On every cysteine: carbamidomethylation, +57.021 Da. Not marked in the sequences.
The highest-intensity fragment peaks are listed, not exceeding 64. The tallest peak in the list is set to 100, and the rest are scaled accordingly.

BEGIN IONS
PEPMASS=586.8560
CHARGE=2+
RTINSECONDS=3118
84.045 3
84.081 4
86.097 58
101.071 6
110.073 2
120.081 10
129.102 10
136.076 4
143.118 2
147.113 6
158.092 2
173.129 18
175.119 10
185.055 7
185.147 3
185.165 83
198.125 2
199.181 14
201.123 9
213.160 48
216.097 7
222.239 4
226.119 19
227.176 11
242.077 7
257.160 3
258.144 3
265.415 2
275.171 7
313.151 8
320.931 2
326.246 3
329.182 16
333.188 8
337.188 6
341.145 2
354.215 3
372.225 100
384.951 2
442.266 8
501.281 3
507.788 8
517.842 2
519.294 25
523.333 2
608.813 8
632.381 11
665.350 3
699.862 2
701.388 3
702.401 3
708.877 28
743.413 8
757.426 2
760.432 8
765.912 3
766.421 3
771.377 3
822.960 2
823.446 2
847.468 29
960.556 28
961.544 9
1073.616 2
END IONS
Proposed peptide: VLLSQLFPQK, firm
Molecular formula: C56H93N13O14
Error: +0.8 ppm
Cleavages seen: 8 of 9
From protein: Methionine aminopeptidase 2 (BJF96_g3841, A0A2J8ELI3)
Species: Verticillium dahliae
Order taken from the database: V1-L2
Fragment ions:
- y3, 372.225
- a2, 185.165
- L/I immonium, 86.097
- b2, 213.160
- y7, 847.468
- y8, 960.556
- y4, 519.294
- int PQ, 226.119
- int LS-CO, 173.129
- int LSQ, 329.182
- int LL-CO, 199.181
- int LL, 227.176
- y5, 632.381
- y1-H2O, 129.102
- F immonium, 120.081
- int LS, 201.123
- int LLSQ, 442.266
- y6-NH3, 743.413
- y6, 760.432
- int SQ, 216.097
- y2, 275.171
- y1, 147.113
- Q immonium, 101.071
- K-NH3 immonium, 84.081
- y2-NH3, 258.144
- y2-H2O, 257.160
- y4-H2O, 501.281
- y3-H2O, 354.215
- b3, 326.246
- Q-NH3 immonium, 84.045
- b5-H2O, 523.333
- int PQ-CO, 198.125

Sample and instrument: Sampled organism(s): Verticillium dahliae JR2. Recorded for this sample: strain: JR2; material: vegetative mycelium; medium: potato dextrose medium; time: 72 h growth; extract: GFP-Trap affinity pull-down eluate. The protein sample was treated with trypsin for digestion. Fragmentation was carried out by HCD, with Q Exactive HF as the instrument.